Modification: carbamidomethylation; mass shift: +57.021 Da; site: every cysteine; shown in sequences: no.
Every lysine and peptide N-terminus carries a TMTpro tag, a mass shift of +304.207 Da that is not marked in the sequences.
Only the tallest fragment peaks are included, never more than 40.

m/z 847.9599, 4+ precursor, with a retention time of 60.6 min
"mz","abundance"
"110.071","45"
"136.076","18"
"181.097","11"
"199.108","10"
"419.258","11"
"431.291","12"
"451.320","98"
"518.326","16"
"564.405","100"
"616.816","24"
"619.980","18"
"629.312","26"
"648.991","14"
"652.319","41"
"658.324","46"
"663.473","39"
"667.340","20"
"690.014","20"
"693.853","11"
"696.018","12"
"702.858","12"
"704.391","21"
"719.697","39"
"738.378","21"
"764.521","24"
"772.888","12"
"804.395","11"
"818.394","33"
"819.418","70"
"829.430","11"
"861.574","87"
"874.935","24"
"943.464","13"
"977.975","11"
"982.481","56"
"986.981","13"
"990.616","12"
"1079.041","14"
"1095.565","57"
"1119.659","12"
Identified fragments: 110.071 (immonium H); 136.076 (immonium Y); 181.097 (PT-18 internal); 199.108 (PT internal); 419.258 (b1); 431.291 (y5(2+)); 451.320 (y1); 518.326 (b2); 564.405 (y2); 616.816 (b8(2+)); 629.312 (b14(3+)); 658.324 (b15(3+)); 663.473 (y3); 667.340 (b9(2+)); 693.853 (b10-18(2+)); 696.018 (b16(3+)); 702.858 (b10(2+)); 704.391 (b4); 719.697 (b17(3+)); 738.378 (b11(2+)); 764.521 (y4); 818.394 (b12(2+)); 819.418 (b5); 861.574 (y5); 874.935 (b13(2+)); 943.464 (b14(2+)); 977.975 (b15-18(2+)); 982.481 (b6); 986.981 (b15(2+)); 990.616 (y6); 1079.041 (b17(2+)); 1095.565 (b7); 1119.659 (y7)
Ranking:
* NVADDYIHTAACLHSLALEEPTVIK	near certain, 99%
Modified residues: only the fixed ones
Chemical formula: C138[13C]14H244N34[15N]4O46S
Calculated monoisotopic mass: 3387.7994 Da
Precursor mass error: +3.3 ppm
Share of listed intensity explained: 89%
Backbone bonds with an ion: 23 of 24
Neutral mass: 3387.810 Da
Order not fixed by the main ion series: A3-D4

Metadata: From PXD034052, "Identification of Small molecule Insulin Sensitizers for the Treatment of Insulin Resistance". Biological source: Mus musculus. Experimental condition: multiplex: pooled TMTpro-16plex channels of mixed experimental conditions. Proteins were cut into peptides with trypsin. Spectra were recorded on Orbitrap Eclipse using HCD fragmentation.